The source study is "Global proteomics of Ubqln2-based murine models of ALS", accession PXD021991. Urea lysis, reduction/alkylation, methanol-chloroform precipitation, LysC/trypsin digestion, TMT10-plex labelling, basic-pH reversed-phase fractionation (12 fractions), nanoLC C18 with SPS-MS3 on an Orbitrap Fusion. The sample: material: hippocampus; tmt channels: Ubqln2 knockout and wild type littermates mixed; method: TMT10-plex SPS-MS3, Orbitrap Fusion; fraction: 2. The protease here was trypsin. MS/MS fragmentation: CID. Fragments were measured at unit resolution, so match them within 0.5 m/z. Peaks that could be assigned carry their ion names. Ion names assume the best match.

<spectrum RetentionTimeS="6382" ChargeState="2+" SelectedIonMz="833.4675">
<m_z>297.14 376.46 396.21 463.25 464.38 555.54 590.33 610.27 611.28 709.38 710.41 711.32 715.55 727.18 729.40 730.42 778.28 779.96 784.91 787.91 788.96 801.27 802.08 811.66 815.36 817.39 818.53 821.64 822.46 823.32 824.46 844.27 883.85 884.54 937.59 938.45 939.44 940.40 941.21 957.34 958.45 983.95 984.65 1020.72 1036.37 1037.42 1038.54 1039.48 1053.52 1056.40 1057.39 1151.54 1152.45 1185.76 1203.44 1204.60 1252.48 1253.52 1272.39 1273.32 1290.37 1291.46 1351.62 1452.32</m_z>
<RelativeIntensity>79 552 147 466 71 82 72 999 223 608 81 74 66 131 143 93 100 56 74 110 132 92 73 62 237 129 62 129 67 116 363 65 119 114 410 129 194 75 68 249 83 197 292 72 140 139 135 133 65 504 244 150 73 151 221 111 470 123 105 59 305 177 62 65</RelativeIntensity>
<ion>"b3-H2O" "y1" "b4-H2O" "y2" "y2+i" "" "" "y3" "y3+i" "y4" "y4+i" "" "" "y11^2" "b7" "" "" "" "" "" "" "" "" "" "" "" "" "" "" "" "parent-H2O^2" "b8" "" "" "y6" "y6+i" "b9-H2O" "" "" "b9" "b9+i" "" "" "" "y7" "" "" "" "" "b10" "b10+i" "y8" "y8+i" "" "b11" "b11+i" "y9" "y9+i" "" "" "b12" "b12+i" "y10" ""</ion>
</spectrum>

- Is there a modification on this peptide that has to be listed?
  Yes. Modification entry: a TMT 6/10/11-plex tag on K13.

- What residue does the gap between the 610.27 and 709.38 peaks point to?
  A residue mass of 99.07, that of valine (V), matches the observed gap of 99.11.

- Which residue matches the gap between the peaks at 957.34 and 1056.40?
  The distance between the peaks is 99.06, which fits the residue mass of valine (V), 99.07.

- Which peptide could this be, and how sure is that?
  NVTVTDVDIVFSK(+229.16)
Assignment confidence: 0.99